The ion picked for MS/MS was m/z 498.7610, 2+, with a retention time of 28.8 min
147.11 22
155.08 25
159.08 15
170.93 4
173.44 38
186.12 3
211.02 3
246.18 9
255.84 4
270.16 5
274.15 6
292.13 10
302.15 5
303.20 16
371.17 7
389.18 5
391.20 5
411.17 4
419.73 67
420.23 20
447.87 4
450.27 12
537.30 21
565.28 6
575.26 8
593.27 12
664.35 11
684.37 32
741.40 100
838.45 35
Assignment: GTPGFSFGVK 99%
Calculated mass: 995.5076 Da; Precursor mass error: -0.2 ppm; Share of listed intensity explained: 76%; Bond coverage: 8 of 9; Species: Clostridioides difficile; Neutral mass: 995.507 Da; Residues the ladder does not order: G1-T2
Fragment annotation:
y7 741.40
y8++ 419.73
y8 838.45
y6 684.37
PG internal 155.08
y1 147.11
y5 537.30
y3 303.20
b2 159.08
y4 450.27
PGFSFG internal 593.27
GFS internal 292.13
y2 246.18
PGFS internal 389.18
PGF internal 302.15
SFGV internal 391.20

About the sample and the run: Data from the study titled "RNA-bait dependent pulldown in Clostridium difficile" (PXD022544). The analysed material came from Clostridioides difficile 630. Sample details: strain: 630; material: cell lysate; extract: RNA-bait pull-down eluate (streptavidin beads). The digesting enzyme was trypsin. Tandem mass spectra were obtained on Orbitrap Fusion by means of HCD fragmentation.